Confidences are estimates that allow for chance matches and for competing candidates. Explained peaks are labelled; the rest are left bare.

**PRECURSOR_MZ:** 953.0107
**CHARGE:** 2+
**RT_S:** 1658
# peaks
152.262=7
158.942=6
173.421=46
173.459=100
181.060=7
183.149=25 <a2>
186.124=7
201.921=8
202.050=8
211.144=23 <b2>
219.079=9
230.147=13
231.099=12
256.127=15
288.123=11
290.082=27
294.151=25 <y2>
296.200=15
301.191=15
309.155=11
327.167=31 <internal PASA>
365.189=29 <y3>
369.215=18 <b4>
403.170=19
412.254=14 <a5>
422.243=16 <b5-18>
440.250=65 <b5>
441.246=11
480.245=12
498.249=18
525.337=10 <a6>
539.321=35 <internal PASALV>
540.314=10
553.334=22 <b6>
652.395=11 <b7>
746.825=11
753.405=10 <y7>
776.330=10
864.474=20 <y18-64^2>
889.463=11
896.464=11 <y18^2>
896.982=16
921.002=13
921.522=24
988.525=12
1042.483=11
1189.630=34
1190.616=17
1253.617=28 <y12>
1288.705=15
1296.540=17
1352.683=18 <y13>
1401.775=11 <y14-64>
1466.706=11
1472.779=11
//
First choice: IPASALVGKEGEGFAIAM[Oxidation]K
How sure: firm
Not ruled out: none close
Elemental formula: C85H141N21O26S; Theoretical neutral mass: 1904.0077 Da; Error: -0.5 ppm; Intensity explained: 41%; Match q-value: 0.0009; Protein match: Acyl-CoA dehydrogenase, C-terminal domain protein (acdA, D5REL3); Species: Fusobacterium nucleatum

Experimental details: Sample from Fusobacterium nucleatum subsp. nucleatum ATCC 23726. Sample conditions: strain: ATCC 23726. The proteins underwent trypsin digestion. Fragmentation: HCD; instrument: Orbitrap Fusion.